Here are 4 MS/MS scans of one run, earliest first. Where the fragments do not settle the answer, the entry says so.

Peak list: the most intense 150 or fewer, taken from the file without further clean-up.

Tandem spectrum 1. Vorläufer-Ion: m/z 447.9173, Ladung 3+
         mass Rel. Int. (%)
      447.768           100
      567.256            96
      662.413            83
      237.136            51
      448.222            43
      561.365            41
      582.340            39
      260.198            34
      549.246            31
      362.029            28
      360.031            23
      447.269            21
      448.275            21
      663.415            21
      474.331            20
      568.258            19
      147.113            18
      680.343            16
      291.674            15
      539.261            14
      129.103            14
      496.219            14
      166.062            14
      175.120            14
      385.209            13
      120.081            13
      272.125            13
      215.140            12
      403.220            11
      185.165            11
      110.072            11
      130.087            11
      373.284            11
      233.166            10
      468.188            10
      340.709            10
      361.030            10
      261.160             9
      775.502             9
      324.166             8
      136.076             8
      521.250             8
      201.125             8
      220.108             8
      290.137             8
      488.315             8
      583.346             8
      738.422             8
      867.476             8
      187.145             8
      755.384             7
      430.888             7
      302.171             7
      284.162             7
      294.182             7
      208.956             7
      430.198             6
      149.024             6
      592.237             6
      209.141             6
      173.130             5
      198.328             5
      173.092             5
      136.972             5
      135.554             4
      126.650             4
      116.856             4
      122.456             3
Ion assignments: no assignments
Peptide candidates: not identified
Precursor neutral mass: 1340.730 Da

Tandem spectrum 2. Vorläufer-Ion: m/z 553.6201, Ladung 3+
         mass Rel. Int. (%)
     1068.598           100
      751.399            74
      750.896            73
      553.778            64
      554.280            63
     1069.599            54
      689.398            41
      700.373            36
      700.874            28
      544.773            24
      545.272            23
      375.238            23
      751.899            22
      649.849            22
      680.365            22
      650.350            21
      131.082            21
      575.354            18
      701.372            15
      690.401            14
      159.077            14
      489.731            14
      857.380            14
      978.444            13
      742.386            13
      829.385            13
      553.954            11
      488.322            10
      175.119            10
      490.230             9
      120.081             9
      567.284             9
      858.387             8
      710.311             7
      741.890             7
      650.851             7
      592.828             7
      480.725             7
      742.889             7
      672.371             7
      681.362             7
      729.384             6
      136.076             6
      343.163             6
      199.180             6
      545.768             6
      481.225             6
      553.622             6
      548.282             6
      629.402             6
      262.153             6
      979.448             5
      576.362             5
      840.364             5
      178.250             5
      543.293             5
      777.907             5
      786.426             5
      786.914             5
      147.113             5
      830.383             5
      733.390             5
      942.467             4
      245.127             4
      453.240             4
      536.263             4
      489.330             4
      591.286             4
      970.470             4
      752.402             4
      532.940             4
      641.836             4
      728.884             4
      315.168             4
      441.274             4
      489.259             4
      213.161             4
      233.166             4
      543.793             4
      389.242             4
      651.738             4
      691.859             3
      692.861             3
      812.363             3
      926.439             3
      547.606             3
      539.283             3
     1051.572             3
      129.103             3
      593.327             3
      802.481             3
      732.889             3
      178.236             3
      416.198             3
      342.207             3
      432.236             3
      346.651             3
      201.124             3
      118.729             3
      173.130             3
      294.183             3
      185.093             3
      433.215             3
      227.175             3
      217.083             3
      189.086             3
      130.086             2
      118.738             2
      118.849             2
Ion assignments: no assignments
Peptide candidates: no peptide assigned
Precursor neutral mass: 1657.838 Da

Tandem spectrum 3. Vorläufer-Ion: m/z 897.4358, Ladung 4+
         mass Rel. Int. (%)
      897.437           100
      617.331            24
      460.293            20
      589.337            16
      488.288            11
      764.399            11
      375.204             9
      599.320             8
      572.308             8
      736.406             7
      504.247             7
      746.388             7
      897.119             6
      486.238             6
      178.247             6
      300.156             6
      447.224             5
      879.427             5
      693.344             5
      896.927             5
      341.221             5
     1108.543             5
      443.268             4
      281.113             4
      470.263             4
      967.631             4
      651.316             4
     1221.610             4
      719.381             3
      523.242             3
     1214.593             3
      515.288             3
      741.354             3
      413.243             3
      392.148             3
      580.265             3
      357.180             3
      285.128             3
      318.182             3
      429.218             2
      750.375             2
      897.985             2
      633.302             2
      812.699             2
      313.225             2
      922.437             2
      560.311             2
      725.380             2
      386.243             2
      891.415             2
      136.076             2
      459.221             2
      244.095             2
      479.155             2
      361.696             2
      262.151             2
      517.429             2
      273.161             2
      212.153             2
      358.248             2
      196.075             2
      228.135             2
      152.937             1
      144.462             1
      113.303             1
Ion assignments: no assignments
Peptide candidates: unassigned
Precursor neutral mass: 3585.714 Da

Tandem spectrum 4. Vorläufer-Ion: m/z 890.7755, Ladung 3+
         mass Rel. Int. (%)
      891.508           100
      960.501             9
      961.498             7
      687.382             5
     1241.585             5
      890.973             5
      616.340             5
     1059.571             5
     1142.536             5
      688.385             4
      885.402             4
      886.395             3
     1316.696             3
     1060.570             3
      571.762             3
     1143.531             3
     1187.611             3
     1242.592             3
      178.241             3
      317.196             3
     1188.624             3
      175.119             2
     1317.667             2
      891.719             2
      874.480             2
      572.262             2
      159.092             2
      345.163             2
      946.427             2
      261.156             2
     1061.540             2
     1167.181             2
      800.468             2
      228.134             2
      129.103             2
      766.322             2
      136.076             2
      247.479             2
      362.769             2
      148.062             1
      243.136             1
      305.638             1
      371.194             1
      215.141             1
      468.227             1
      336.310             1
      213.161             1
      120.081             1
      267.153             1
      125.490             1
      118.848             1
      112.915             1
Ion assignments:
175.12	y1
317.20	y3
616.34	y6
687.38	y7
800.47	y8
960.50	y9
1059.57	y10
1187.61	y11
885.40	b9
1142.54	b11
1241.59	b12
228.13	a3
213.16	internal VL
215.14	internal LE-CO
243.14	internal LE
345.16	internal C(cam)IA
371.19	internal LEQ
159.09	Imm-W
688.39	y7 isotope
961.50	y9 isotope
1060.57	y10 isotope
1143.53	b11 isotope
1188.62	y11 isotope
1242.59	b12 isotope
Peptide candidates:
1) SPASLGDEQWAVLEQVC(cam)IAALDAAR - 90%
Precursor neutral mass: 2669.305 Da

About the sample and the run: The origin of the sample is Caenorhabditis elegans. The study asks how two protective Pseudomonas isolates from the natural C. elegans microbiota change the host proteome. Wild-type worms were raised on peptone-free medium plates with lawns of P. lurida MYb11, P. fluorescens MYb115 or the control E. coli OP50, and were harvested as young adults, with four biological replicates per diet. Sample details: material: whole body; genotype: wild type; treatment: Pseudomonas lurida MYb11; time: 12 h post L4 (young adult); medium: peptone-free medium plates. enzyme=trypsin. The peptide ions were fragmented by HCD; the mass spectrometer was Orbitrap Fusion Lumos.